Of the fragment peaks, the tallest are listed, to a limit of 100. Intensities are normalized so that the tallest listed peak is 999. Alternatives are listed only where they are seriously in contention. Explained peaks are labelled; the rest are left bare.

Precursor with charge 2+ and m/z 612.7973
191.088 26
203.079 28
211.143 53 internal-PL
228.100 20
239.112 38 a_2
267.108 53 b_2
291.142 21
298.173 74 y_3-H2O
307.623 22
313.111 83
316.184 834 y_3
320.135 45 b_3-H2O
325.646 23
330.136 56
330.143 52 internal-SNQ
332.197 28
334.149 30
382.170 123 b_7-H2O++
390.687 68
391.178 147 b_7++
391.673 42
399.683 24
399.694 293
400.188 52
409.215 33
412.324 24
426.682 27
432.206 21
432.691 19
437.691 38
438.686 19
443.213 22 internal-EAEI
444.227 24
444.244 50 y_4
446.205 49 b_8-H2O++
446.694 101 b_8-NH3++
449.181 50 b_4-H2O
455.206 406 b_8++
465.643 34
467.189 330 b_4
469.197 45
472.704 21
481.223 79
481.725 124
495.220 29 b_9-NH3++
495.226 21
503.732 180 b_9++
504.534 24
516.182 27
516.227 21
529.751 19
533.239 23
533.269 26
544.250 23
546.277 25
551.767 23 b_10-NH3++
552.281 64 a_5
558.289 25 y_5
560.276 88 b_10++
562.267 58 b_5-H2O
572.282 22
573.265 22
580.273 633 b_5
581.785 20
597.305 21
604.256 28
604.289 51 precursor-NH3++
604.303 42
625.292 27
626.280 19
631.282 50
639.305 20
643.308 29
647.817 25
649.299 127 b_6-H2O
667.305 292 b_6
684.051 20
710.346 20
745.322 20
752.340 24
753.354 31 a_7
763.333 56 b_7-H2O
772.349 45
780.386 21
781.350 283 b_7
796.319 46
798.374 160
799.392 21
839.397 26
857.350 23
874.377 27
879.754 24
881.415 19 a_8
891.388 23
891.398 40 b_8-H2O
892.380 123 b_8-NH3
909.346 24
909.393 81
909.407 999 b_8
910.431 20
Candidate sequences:
1. HEAEISNQPLS | confident
PTMs: none
Elemental formula: C51H81N15O20
Error: +1.5 ppm
Explained intensity: 69%
Backbone bonds with an ion: 8 of 10
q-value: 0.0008
Organism: Mus musculus
Observed mass: 1223.580 Da
Stretches of unproven order: H1-E2, A3-E4

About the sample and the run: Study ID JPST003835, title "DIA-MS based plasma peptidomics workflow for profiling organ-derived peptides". Sample species: Mus musculus. Recorded for this sample: material: pancreas; extract: endogenous peptide extract. The spectra come from peptides that were not subjected to protease digestion. Instrument = timsTOF HT.